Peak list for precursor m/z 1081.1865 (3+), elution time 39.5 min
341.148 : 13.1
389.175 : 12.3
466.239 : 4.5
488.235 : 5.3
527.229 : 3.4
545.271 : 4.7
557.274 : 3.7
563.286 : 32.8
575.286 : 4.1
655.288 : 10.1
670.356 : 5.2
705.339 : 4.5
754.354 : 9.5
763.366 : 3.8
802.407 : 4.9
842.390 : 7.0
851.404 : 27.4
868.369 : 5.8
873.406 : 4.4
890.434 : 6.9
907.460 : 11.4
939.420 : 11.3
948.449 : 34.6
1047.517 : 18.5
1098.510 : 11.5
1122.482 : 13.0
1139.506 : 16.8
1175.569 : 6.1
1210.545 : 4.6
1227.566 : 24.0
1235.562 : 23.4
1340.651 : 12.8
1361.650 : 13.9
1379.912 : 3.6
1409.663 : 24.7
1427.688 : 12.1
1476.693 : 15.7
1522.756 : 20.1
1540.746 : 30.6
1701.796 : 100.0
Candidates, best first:
* VYTDETNKFEISIPQDWQVGQAEPN[Deamidated]GFK	very likely, 85%
PTMs: deamidation on N25; Calculated mass: 3240.5251 Da; Mass error: +3.9 ppm; Cleavages seen: 13 of 27; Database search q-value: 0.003; Protein match: PsbP domain-containing protein 3, chloroplastic (PPD3, Q9S720); Residues whose order the peaks leave open: V1-F9, P14-Q15, G20-Q21, A22-E23, N25-K28
Ion assignments:
341.15  int(PQD)
466.24  y_4+
527.23  int(PQDW)
563.29  y_5+
655.29  int(PQDWQ)
705.34  b_12-H2O++
754.35  int(PQDWQV)
763.37  y_7+
842.39  y_15-H2O++
851.40  y_15++
873.41  y_8-H2O+
948.45  y_9+
1047.52  y_10+
1098.51  b_9+
1175.57  y_11+
1210.55  b_10-NH3+
1227.57  b_10+
1340.65  b_11+
1361.65  y_12+
1409.66  b_12-H2O+
1427.69  b_12+
1476.69  y_13+
1522.76  b_13-H2O+
1540.75  b_13+
1701.80  y_15+

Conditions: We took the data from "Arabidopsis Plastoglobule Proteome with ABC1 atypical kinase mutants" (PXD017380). The sample comes from Arabidopsis thaliana. Experimental condition: strain: Col-0; time: 2.5 weeks growth; medium: soil, 16 hour photoperiod. Proteins were proteolysed with trypsin. The spectra were recorded on Q Exactive.